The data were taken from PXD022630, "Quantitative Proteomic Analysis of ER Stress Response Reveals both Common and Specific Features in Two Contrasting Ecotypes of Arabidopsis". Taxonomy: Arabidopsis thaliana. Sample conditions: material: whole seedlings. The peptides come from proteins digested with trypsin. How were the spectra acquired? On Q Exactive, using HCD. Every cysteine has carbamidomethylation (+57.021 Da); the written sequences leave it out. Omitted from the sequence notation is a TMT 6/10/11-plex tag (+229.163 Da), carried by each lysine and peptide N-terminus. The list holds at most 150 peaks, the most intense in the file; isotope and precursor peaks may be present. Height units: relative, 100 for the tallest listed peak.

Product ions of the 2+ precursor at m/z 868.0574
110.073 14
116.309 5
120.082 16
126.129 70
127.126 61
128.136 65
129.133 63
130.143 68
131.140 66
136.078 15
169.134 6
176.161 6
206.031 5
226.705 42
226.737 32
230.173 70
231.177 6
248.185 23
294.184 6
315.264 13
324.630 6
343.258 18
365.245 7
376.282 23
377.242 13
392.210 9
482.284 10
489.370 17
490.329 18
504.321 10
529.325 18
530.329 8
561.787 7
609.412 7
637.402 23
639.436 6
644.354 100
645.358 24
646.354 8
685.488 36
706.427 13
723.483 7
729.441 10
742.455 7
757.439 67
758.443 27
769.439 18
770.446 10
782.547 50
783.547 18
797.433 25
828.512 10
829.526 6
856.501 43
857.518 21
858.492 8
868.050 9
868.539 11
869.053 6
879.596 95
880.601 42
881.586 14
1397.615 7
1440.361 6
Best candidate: IADDLVPPPVLK (prob. 99%)
Mods: only the fixed ones
Elemental formula: C76[13C]8H141N15[15N]2O21
Precursor mass error: +17.6 ppm
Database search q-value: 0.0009
Residues whose order the peaks leave open: A2-D3, P9-V10
Assigned peaks: {"126.129": "reporter", "127.126": "reporter", "128.136": "reporter", "129.133": "reporter", "130.143": "reporter", "131.140": "reporter", "230.173": "whole tag", "231.177": "whole tag isotope", "294.184": "internal VPP", "315.264": "a1", "343.258": "b1", "376.282": "y1", "489.370": "y2", "504.321": "internal PPPVL", "529.325": "b3", "530.329": "b3 isotope", "644.354": "b4", "645.358": "b4 isotope", "646.354": "b4 2nd isotope", "685.488": "y4", "729.441": "a5", "757.439": "b5", "758.443": "b5 isotope", "782.547": "y5", "783.547": "y5 isotope", "828.512": "a6", "829.526": "a6 isotope", "856.501": "b6", "857.518": "b6 isotope", "868.050": "prec++", "868.539": "prec++ isotope", "869.053": "prec++ 2nd isotope", "879.596": "y6", "880.601": "y6 isotope"}